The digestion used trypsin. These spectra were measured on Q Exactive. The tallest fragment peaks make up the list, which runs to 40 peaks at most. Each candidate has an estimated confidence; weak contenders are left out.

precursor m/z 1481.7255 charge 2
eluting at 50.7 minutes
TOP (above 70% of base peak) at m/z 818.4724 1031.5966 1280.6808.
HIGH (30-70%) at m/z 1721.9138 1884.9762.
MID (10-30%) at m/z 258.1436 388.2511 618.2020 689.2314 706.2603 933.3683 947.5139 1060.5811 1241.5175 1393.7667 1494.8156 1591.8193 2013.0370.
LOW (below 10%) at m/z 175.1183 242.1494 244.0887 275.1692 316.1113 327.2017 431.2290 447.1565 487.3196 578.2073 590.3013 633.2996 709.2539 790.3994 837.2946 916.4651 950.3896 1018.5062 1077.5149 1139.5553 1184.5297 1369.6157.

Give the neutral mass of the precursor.
That works out to 2961.436 Da: (m/z − 1.00728) × 2.

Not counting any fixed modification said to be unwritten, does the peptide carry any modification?
None.

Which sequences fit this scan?
QDFDEAMLQYINTIGYLEPSFVIQK, probability 99%

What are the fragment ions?
y2: 275.17
y3: 388.25
y4: 487.32
y7: 818.47
y8: 947.51
y9: 1060.58
y11: 1280.68
y12: 1393.77
y13: 1494.82
y15: 1721.91
y16: 1884.98
y17: 2013.04
b2: 244.09
b6: 706.26
b7: 837.29
b8: 950.39
b10: 1241.52
y2-NH3: 258.14
y14-NH3: 1591.82
b5-NH3: 618.20
b6-NH3: 689.23
b8-NH3: 933.37
int LQ: 242.15
int DEA: 316.11

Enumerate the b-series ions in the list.
b2, b6, b7, b8 and b10.

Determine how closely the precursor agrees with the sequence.
Calculation gives m/z 1481.7308, hence an error of -3.6 ppm.

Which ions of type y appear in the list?
y2, y3, y4, y7, y8, y9, y11, y12, y13, y15, y16 and y17.